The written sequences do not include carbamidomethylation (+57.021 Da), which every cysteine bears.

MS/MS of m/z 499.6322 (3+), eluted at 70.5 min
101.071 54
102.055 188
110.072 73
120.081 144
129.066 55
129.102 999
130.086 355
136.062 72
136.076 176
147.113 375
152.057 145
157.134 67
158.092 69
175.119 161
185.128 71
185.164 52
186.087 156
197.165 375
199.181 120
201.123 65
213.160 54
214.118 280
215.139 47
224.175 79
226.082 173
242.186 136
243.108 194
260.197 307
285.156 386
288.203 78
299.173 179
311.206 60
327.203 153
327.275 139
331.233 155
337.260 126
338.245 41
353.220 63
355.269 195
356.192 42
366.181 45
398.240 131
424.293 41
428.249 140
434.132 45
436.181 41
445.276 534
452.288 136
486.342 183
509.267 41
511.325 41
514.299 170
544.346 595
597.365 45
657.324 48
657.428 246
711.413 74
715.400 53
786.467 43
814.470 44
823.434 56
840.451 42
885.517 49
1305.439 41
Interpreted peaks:
m/z 147.113: y1
m/z 260.197: y2
m/z 331.233: y3
m/z 445.276: y4
m/z 544.346: y5
m/z 657.428: y6
m/z 786.467: y7
m/z 242.186: b2
m/z 355.269: b3
m/z 597.365: b5
m/z 711.413: b6
m/z 840.451: b7
m/z 129.102: y1-H2O
m/z 130.086: y1-NH3
m/z 428.249: y4-NH3
m/z 224.175: b2-H2O
m/z 337.260: b3-H2O
m/z 338.245: b3-NH3
m/z 452.288: b4-NH3
m/z 823.434: b7-NH3
m/z 327.275: a3
m/z 157.134: internal AL-CO
m/z 158.092: internal NA-CO
m/z 185.128: internal AL
m/z 185.164: internal LV-CO
m/z 186.087: internal NA
m/z 213.160: internal LV
m/z 214.118: internal VN
m/z 243.108: internal NQ
m/z 285.156: internal VNA
m/z 299.173: internal NAL
m/z 327.203: internal LVN
m/z 356.192: internal LNQ
m/z 398.240: internal LVNA
m/z 101.071: imm Q
m/z 102.055: imm E
Peptide: KILNQNELVNALK [99%]
Modified residues: none
Formula: C66H117N19O20
Theoretical neutral mass: 1495.8722 Da
Mass error: +1.7 ppm
Matched intensity: 72%
From protein: EGF domain-specific O-linked N-acetylglucosamine transferase (EOGT, Q5NDL2)
Species: Homo sapiens
Residues the ladder does not order: K1-I2, N4-Q5

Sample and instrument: Sample species: Homo sapiens. Experimental condition: strain: HUVEC (primary human umbilical vein endothelial cells); material: endothelial cells; extract: cytoplasmic protein fraction; treatment: untreated control; method: Q Exactive, data-dependent acquisition, label-free. The peptides result from digestion with trypsin. Frag. method: HCD.